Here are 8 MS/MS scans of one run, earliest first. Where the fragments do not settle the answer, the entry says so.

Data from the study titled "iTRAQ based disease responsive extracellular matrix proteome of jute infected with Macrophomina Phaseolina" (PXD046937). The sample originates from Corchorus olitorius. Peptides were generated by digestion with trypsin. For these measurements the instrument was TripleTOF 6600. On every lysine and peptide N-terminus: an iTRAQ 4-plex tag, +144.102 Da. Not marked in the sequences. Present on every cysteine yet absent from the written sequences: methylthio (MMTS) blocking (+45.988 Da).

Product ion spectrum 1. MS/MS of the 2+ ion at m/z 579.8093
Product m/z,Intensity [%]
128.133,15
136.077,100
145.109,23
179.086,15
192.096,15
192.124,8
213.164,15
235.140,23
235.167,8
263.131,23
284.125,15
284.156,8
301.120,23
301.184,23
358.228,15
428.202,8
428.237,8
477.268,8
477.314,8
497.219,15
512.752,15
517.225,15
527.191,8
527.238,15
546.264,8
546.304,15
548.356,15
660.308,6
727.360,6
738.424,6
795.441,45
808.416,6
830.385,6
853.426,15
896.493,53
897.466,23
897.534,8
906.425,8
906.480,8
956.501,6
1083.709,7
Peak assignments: no assignments
Likeliest peptide: not identified

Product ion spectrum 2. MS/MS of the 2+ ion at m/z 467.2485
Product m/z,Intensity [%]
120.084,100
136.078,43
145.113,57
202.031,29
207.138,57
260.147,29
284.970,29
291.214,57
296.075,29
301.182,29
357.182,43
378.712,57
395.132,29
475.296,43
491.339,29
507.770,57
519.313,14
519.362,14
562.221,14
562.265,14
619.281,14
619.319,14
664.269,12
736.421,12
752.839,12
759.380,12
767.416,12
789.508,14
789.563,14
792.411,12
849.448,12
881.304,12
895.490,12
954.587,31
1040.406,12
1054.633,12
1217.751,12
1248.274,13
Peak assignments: no assignments
Likeliest peptide: no peptide assigned

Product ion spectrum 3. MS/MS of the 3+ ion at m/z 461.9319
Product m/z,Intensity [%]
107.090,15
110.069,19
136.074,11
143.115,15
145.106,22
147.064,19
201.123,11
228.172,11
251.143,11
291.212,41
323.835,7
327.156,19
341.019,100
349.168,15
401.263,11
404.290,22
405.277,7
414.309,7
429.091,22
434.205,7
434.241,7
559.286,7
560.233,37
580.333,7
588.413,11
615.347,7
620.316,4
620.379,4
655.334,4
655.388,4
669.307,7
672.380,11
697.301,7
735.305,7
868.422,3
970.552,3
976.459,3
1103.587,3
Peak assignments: 291.212 y1; 404.290 y2; 588.413 y4; 560.233 b4; 697.301 b5; 434.205 b7++; 110.069 imm H
Likeliest peptide: GNEDHVAIIK
Certainty: 85%
Could also be: none

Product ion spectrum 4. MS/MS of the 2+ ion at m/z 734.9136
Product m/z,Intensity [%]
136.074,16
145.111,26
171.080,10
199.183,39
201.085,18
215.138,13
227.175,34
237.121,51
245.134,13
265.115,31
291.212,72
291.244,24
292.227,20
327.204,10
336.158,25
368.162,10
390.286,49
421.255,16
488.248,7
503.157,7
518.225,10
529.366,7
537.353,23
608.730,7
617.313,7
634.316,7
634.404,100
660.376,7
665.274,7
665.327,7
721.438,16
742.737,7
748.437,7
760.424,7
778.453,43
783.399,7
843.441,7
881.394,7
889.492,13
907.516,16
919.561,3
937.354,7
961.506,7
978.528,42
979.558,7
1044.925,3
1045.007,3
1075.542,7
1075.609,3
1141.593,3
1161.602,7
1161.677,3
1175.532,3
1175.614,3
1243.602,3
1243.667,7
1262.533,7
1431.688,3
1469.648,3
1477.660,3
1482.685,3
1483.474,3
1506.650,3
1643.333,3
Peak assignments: 291.212 y1; 390.286 y2; 537.353 y3; 634.404 y4; 748.437 y5; 1161.602 b10-NH3
Likeliest peptide: SITSTSNPFVK
Certainty: 40%
Could also be: none

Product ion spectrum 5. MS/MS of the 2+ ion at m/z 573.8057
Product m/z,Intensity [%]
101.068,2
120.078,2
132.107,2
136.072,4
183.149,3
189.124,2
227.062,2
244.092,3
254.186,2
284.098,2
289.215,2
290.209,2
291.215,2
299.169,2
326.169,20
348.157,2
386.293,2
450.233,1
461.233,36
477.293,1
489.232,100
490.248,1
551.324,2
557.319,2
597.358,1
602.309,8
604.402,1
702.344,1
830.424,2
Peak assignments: no assignments
Likeliest peptide: no confident match

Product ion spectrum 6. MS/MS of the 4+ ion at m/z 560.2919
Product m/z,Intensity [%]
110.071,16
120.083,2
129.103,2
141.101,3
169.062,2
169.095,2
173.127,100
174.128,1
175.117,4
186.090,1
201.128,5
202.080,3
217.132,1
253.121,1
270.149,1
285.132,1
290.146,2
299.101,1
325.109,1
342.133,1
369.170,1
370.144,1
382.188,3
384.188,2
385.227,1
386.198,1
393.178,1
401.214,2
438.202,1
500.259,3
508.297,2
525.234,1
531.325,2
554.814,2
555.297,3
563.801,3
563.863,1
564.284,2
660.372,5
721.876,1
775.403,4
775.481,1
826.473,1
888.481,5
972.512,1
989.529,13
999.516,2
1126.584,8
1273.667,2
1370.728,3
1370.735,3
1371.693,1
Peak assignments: no assignments
Likeliest peptide: no reliable match

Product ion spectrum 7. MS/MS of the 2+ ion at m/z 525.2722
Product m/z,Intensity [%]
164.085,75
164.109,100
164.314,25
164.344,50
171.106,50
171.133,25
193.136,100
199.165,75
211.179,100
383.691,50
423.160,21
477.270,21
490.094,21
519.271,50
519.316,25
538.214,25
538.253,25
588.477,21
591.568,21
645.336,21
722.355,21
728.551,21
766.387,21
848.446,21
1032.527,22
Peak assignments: no assignments
Likeliest peptide: unassigned

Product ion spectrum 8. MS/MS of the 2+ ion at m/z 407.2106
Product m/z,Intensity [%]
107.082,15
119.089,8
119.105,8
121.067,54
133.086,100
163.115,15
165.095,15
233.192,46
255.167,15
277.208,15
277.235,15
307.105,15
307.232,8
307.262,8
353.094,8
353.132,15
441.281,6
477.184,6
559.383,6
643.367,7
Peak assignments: no assignments
Likeliest peptide: not identified